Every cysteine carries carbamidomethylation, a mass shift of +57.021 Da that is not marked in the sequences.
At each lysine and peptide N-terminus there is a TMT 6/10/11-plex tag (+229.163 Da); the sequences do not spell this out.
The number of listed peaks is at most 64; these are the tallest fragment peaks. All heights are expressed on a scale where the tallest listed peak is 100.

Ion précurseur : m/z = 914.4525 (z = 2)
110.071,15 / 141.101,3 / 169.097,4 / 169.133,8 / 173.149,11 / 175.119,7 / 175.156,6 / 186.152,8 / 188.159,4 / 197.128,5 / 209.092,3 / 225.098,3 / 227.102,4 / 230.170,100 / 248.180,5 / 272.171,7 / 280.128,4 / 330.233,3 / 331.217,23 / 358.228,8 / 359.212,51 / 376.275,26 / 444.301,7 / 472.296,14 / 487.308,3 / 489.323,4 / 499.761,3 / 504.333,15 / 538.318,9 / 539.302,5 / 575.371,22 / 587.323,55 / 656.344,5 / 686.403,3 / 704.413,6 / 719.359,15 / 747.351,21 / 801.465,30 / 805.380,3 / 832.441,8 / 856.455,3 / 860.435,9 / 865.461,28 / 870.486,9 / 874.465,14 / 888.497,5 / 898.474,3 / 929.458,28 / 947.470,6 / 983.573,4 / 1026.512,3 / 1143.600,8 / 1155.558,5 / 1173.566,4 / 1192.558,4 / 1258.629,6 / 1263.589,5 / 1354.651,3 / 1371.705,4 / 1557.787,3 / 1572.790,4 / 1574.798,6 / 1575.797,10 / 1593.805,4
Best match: EIDCLS(+79.97)PEAQK [very high]
PTMs: phosphorylation on S6 | Chemical formula: C69[13C]8H129N16[15N]2O28PS | Source protein: Leucine-rich repeat flightless-interacting protein 1 (LRRFIP1, Q32MZ4) | Position in protein: 11-21 | Precursor neutral mass: 1826.890 Da | Stretches of unproven order: none
Identified fragments:
- y1, 376.275
- y2, 504.333
- y3, 575.371
- y4, 704.413
- y5, 801.465
- b1, 359.212
- b2, 472.296
- b3, 587.323
- b4, 747.351
- b5, 860.435
- y2-17, 487.308
- y4-18, 686.403
- y6-98, 870.486
- y7-98, 983.573
- y8-98, 1143.600
- y9-98, 1258.629
- y10-98, 1371.705
- b6-98, 929.458
- b7-98, 1026.512
- b8-98, 1155.558
- b10-98, 1354.651
- a1, 331.217
- a2, 444.301
- a4, 719.359
- a5, 832.441
- parent-98^2, 865.461
- int PE-18, 209.092
- int PE, 227.102
- whole tag, 230.170

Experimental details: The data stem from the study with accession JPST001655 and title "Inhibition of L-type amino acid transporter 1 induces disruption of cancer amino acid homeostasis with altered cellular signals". Sample origin: Homo sapiens. Tryptic phosphopeptides enriched by Fe(III)-IMAC, TMT 10-plex labeled, mixed, high pH C18 fractionated; nano LC-MS/MS on Q Exactive, MS2-based TMT quantitation. The sample: material: biliary tract cancer cells; strain: KKU-100; time: 15 min; extract: Fe(III)-IMAC phosphopeptide enrichment. Proteolytic enzyme: trypsin. The mass spectrometer used for acquisition was Q Exactive.